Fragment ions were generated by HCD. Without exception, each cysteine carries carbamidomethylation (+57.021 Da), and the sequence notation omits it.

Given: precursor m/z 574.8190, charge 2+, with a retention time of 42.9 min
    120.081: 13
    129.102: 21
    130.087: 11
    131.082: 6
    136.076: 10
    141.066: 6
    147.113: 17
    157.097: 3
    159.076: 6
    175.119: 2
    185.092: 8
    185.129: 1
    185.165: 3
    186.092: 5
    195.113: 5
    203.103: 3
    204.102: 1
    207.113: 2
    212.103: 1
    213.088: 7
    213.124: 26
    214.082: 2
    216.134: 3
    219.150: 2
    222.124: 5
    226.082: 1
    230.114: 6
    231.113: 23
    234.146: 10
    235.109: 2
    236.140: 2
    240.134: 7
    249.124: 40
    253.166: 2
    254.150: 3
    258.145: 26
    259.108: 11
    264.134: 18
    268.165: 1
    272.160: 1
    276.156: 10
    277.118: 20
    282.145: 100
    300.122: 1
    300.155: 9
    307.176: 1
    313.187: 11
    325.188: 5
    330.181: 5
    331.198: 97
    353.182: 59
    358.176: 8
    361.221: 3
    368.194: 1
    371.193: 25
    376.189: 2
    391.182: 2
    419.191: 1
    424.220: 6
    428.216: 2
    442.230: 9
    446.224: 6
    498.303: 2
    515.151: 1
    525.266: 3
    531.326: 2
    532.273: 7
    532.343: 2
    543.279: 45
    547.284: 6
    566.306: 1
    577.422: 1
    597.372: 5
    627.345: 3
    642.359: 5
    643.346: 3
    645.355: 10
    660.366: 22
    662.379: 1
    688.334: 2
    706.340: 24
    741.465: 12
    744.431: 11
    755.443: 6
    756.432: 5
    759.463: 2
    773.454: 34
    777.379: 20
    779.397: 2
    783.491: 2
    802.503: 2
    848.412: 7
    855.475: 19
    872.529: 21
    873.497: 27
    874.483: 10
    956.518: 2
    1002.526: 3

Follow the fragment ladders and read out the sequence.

Given a precursor m/z of 574.8190 and a charge of 2+, the neutral mass equals 1147.623 Da.

In the y series, reading runs from the C-terminus and begins at water plus a proton (19.018):
y1 147.113: +128.095 = K
y2 276.156: +129.043 = E
y3 391.182: +115.026 = D
y4 547.284: +156.102 = R
y5 660.366: +113.082 = L/I
y6 773.454: +113.088 = L/I
y7 872.529: +99.075 = V
Gap between the last y ion and the whole peptide (MH+): 276.10 = possibly E + F (order not shown)

b ions: N-terminus first, starting mass one proton (1.007):
b2 277.118: +276.111 = possibly E + F (order not shown)
b3 376.189: +99.071 = V
b 1002.526: +626.337 = a gap (residues unknown)
Remaining mass between the last b ion and MH+ - H2O: 128.09 = K

Partial sequence: [276.111]VLLRDEK. L is written for L/I.

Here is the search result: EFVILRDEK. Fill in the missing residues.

276.111: EF, 276.111 by calculation
Its calculated mass is 1147.624 Da, and the precursor gives 1147.623.

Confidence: very strong
Peak assignments: 147.113 = y(1) | 276.156 = y(2) | 391.182 = y(3) | 547.284 = y(4) | 660.366 = y(5) | 773.454 = y(6) | 872.529 = y(7) | 277.118 = b(2) | 376.189 = b(3) | 1002.526 = b(8) | 129.102 = y(1)-H2O | 130.087 = y(1)-NH3 | 258.145 = y(2)-H2O | 642.359 = y(5)-H2O | 643.346 = y(5)-NH3 | 755.443 = y(6)-H2O | 756.432 = y(6)-NH3 | 259.108 = b(2)-H2O | 358.176 = b(3)-H2O | 855.475 = b(7)-H2O | 249.124 = a(2) | 566.306 = precursor-NH3(2+) | 498.303 = int ILRD | 120.081 = Imm-F